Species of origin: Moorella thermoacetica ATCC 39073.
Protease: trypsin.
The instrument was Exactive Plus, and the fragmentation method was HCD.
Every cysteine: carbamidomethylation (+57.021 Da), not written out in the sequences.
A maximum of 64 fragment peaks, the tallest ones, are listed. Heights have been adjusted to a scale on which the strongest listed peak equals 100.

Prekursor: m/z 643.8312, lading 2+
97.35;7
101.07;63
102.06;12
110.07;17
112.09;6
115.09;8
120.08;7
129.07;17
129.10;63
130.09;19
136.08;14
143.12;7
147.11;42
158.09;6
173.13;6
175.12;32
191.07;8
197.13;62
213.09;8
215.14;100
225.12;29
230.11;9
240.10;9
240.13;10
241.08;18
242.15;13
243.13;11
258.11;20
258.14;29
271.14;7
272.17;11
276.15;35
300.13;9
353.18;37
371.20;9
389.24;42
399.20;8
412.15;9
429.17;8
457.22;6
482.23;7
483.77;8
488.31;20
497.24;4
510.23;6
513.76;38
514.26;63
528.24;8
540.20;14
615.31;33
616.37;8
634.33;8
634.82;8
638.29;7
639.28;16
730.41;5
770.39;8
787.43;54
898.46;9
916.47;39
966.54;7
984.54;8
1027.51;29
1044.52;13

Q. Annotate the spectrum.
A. y1 +K = 147.11, y2 +E = 276.15, y3 +I = 389.24, y4 +V = 488.31, y5 +Q = 616.37, y6 +N = 730.41, y7 +G = 787.43, y8 +E = 916.47, y9 +Q = 1044.52, b2 +EI = 243.13, b3 +Q = 371.20, y1-H2O = 129.10, y1-NH3 = 130.09, y2-H2O = 258.14, y8-H2O = 898.46, y9-NH3 = 1027.51, y9-H2O++ = 513.76, y9-NH3++ = 514.26, b2-H2O = 225.12, b3-H2O = 353.18, b4-H2O = 482.23, a1 = 102.06, a2 = 215.14, int. QE-CO = 230.11, int. QE-H2O = 240.10, int. IQ = 242.15, int. QE = 258.11, int. GNQ = 300.13, int. GNQV = 399.20, int. QEGN = 429.17, imm. Q = 101.07

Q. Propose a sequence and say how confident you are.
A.
  EIQEGNQVIEK (prob. 99%)

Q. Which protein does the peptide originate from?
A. DNA-directed RNA polymerase subunit beta' (rpoC, Q2RFP0), residues 786 to 796 (not unique: other genes encoding it, 1).

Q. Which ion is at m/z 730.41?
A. m/z 730.41, ion y6, the last 6 residues (NQVIEK), charge 1+.

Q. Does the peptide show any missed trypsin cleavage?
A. No.

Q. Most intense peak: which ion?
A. m/z 215.14: a2, the first 2 residues (EI), charge 1+, minus CO.